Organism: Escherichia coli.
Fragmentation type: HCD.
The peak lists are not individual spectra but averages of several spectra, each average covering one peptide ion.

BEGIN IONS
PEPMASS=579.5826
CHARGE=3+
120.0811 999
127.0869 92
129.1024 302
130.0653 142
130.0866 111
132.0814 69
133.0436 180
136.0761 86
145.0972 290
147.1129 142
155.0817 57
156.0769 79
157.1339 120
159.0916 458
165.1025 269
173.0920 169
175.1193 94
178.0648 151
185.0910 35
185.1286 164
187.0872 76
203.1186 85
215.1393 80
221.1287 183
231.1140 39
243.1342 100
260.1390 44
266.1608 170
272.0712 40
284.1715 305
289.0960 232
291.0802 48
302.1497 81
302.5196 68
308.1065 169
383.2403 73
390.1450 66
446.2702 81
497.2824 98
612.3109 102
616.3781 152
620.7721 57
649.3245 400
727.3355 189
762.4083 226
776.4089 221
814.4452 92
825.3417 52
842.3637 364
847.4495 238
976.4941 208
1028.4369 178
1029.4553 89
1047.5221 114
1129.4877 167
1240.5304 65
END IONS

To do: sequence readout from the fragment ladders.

Precursor m/z 579.5826, charge 3+, neutral mass 1735.726 Da.

For the y series, read from the C-terminus and start from water plus a proton (19.018):
y1 147.1129: +128.0951 = K
y2 284.1715: +137.0586 = H
y3 383.2403: +99.0688 = V
y4 497.2824: +114.0421 = N
y5 612.3109: +115.0285 = D
y6 727.3355: +115.0246 = D
y7 842.3637: +115.0282 = D
y8 1028.4369: +186.0732 = W
y9 1129.4877: +101.0508 = T
Last y ion to MH+: 607.25 = residues left unassigned

That gives [607.25 Da]TWDDDNVHK; these steps do not settle the rest.

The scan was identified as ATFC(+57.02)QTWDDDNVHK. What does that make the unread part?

607.25 Da is ATFC(+57.02)Q, whose residues add up to 607.242.
The peptide's calculated mass is 1735.726 Da.

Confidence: 0.99
Peak identities:
imm(F) 120.0811
imm(W) 159.0916
y7 842.3637
y2 284.1715
y1-H2O 129.1024
a2 145.0972
internal-C(+57.02)Q 289.0960
y6 727.3355
imm(C(cam)) 133.0436
y8 1028.4369
y2-H2O 266.1608
b2 173.0920
internal-FC(+57.02) 308.1065
y9 1129.4877
y1 147.1129
y1-NH3 130.0866
y5 612.3109
y4 497.2824
y8 isotope 1029.4553
b3-H2O 302.1497
y3 383.2403
internal-C(+57.02)QT 390.1450
y10-NH3 1240.5304
b2-H2O 155.0817
y7-NH3 825.3417